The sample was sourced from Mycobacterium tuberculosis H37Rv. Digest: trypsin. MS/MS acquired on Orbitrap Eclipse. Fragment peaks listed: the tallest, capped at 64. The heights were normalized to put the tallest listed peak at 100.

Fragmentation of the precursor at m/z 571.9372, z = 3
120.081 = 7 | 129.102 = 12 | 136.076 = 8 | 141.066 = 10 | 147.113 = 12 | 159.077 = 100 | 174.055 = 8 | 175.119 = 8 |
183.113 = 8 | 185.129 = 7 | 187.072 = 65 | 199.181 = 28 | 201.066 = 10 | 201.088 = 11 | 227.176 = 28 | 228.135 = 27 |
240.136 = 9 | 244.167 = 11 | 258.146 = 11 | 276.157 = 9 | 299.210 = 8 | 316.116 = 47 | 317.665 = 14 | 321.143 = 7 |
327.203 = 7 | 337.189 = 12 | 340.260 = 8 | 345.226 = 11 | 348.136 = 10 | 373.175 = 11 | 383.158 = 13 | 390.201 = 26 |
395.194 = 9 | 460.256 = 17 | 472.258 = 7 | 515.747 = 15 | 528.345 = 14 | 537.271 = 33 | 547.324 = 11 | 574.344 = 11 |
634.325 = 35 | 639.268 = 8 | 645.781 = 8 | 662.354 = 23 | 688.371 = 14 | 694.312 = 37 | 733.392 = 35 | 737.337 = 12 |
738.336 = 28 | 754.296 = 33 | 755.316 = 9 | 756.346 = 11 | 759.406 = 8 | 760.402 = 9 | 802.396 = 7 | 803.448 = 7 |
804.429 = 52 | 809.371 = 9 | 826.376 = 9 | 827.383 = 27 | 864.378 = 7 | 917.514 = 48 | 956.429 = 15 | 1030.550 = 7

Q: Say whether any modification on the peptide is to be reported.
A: Yes, list oxidation to kynurenine on W15.

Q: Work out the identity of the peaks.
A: y1-18 at 129.102, y1 at 147.113, b3 at 228.135, a4 at 299.210, y5(2+) at 317.665, b4 at 327.203, y2 at 337.189, y4 at 537.271, b7-18 at 574.344, y5 at 634.325, y11(2+) at 645.781, y12(2+) at 694.312, y7 at 864.378

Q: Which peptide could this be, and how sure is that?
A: AGVVPPAEEDDPAEW[Trp->Kynurenin]K (confidence 90%)

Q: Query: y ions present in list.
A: y1, y2, y4, y5, y7, y11 and y12.

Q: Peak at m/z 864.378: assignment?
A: Assignment for m/z 864.378: y7, i.e. the last 7 residues (DDPAEWK), charge 1+.

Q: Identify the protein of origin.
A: Adenosylhomocysteinase (ahcY, P9WGV3), residues 173 to 188.

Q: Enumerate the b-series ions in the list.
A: b3 and b4.